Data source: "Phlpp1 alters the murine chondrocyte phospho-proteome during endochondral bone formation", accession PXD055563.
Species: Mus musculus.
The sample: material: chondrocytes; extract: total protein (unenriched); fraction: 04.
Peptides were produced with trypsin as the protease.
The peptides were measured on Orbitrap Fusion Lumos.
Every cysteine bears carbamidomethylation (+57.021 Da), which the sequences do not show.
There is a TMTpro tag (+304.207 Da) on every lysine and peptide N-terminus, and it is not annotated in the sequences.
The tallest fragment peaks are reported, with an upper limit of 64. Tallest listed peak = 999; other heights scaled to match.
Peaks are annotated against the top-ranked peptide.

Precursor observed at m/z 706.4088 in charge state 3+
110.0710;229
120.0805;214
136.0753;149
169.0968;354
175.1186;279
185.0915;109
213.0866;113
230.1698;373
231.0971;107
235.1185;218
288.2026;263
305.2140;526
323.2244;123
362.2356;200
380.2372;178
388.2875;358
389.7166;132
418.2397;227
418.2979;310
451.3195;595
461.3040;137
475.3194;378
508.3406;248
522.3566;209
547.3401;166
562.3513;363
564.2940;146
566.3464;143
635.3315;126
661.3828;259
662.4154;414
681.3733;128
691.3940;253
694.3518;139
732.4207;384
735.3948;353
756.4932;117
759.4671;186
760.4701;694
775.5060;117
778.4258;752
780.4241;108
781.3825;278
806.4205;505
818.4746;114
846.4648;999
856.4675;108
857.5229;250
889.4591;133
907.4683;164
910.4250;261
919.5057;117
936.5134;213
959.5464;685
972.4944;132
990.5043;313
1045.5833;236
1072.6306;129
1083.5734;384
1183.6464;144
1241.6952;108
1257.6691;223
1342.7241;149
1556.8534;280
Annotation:
- y1+ +K, 451.32
- y2+ +D, 566.35
- y3+ +D, 681.37
- y4+ +P, 778.43
- y4++, 389.72
- y7+ +PAV, 1045.58
- b1+ +I, 418.30
- b2+ +E, 547.34
- b3+ +N, 661.38
- b4+ +A, 732.42
- b5+ +N, 846.46
- b6+ +L, 959.55
- b7+ +I, 1072.63
- cleaved tag, 305.21
Suggested sequence: IENANLIPAVPDDK
Match probability: 0.99
Mods: only the fixed ones
Mass error: +1.0 ppm
Explained intensity: 32%
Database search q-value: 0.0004
Protein's organism: Mus musculus
Probably mixed in: GLSEDTTEETLKESFEGSVR (4+, m/z 706.37): y1+ 175.12, y4+ 418.24, b2+ 475.32, b3+ 562.35, b4+ 691.39, y6+ 694.35, y7+ 781.38, b5+ 806.42, b6+ 907.47, y8+ 910.43, y9+ 1342.72, y11+ 1556.85